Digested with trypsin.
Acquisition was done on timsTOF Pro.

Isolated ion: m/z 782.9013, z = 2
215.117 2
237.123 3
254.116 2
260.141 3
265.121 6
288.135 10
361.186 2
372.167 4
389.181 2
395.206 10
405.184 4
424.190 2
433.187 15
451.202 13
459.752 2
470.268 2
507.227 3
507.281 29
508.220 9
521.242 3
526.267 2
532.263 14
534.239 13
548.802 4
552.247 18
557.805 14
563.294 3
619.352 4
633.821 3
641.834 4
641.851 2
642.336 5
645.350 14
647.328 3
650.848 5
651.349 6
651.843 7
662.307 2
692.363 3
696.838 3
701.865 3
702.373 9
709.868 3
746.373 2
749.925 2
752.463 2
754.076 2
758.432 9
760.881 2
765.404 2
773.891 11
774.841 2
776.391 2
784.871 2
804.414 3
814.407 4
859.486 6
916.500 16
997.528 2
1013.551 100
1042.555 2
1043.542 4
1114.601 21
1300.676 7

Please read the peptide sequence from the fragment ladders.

The 2+ precursor at m/z 782.9013 corresponds to a neutral mass of 1563.788 Da.

Stepping through the y ions from the C-terminus, beginning from water plus a proton (19.018):
y(n) 395.206: +376.188 = a gap of unknown composition
y(n) 532.263: +137.057 = H
y(n) 645.350: +113.087 = L/I
y(n) 758.432: +113.082 = L/I
y(n) 859.486: +101.054 = T
y(n) 916.500: +57.014 = G
y(n) 1013.551: +97.051 = P
y(n) 1114.601: +101.050 = T
y(n) 1300.676: +186.075 = W
Remaining mass between the last y ion and MH+: 264.12 = maybe T + Y; order not shown

b ions, from the N-terminus, starting at a proton (1.007):
b2 265.121: +264.114 = maybe T + Y; order not shown
b3 451.202: +186.081 = W
b4 552.247: +101.045 = T

Result: <gap 264.114>WTPGTLLH<gap 376.188>, incomplete where a mass is shown. Leu and Ile weigh the same, so both are written L.

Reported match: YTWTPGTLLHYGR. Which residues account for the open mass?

The gap of 264.114 is YT, calculated 264.111.
The gap of 376.188 is YGR, calculated 376.186.
Its calculated mass is 1563.783 Da, and the precursor gives 1563.788.

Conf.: 99%
Peak assignments: y(3) 395.206, y(4) 532.263, y(5) 645.350, y(6) 758.432, y(7) 859.486, y(8) 916.500, y(9) 1013.551, y(9) 2+ 507.281, y(10) 1114.601, y(10) 2+ 557.805, y(11) 1300.676, y(11) 2+ 650.848, b(2) 265.121, b(3) 451.202, b(4) 552.247, y(2)-NH3 215.117, y(10)-H2O 2+ 548.802, y(11)-H2O 2+ 641.834, y(11)-NH3 2+ 642.336, y(12)-H2O 2+ 692.363, b(3)-H2O 433.187, b(4)-H2O 534.239, a(2) 237.123, prec-H2O 2+ 773.891, internal-TW-CO 260.141, internal-TW 288.135, internal-TWT 389.181, y(11) 2+ M+1 651.349